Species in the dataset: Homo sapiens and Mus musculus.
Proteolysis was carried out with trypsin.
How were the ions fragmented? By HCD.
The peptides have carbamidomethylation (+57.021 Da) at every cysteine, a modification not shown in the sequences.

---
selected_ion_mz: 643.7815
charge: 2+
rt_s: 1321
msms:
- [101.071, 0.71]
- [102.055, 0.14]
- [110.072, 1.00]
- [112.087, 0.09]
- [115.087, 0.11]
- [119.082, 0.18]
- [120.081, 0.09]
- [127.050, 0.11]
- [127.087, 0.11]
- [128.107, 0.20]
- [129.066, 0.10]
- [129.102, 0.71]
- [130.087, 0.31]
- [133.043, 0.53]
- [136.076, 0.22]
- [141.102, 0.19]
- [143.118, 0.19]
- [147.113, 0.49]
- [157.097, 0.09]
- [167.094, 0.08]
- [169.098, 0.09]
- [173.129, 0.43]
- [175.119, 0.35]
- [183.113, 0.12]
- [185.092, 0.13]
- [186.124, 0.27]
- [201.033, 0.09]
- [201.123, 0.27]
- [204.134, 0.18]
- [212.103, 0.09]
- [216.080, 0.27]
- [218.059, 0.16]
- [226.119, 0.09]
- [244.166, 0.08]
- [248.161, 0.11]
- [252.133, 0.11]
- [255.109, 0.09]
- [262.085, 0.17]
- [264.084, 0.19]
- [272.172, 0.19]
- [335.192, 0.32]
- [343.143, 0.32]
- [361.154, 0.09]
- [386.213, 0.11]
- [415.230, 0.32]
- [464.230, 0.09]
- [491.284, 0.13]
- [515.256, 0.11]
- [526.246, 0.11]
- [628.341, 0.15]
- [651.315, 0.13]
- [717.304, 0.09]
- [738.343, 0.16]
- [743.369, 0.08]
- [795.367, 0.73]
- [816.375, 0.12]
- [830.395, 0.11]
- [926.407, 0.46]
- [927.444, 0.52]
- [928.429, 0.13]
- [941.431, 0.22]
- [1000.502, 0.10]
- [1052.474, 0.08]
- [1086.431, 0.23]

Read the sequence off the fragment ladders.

Precursor: m/z 643.7815; charge: 2+; neutral mass: 1285.548 Da.

y ions read from the C-terminal end; the starting point is water plus a proton (19.018):
y1 147.113: +128.095 = K
y2 248.161: +101.048 = T
y3 335.192: +87.031 = S
y ion 491.284: +156.092 = a gap that fits R, or G + V (order open)
y ion 651.315: +160.031 = C(+57.02)
y ion 738.343: +87.028 = S
y ion 795.367: +57.024 = G
y ion 926.407: +131.040 = M
y ion 1086.431: +160.024 = C(+57.02)
Remaining mass between the last y ion and MH+: 200.12 = a gap that fits L/I + S, or T + V (order open)

The b ions, taken from the N-terminus, build up from a proton (1.007):
b2 201.123: +200.116 = a gap that fits L/I + S, or T + V (order open)
b3 361.154: +160.031 = C(+57.02)

These singly charged ions give only part of the sequence: [gap 200.116]CMGSC[gap 156.092]STK.

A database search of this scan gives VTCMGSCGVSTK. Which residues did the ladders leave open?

200.116: VT, 200.116 by calculation
156.092: GV, 156.090 by calculation
The whole peptide comes to 1285.546 Da, against 1285.548 measured.

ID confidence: 0.99
Fragment annotation: 129.102 y(1)-H2O | 130.087 y(1)-NH3 | 133.043 immonium C(cam) | 147.113 y(1) | 173.129 a(2) | 183.113 b(2)-H2O | 201.123 b(2) | 248.161 y(2) | 335.192 y(3) | 343.143 b(3)-H2O | 361.154 b(3) | 491.284 y(5) | 651.315 y(6) | 738.343 y(7) | 795.367 y(8) | 926.407 y(9) | 1086.431 y(10)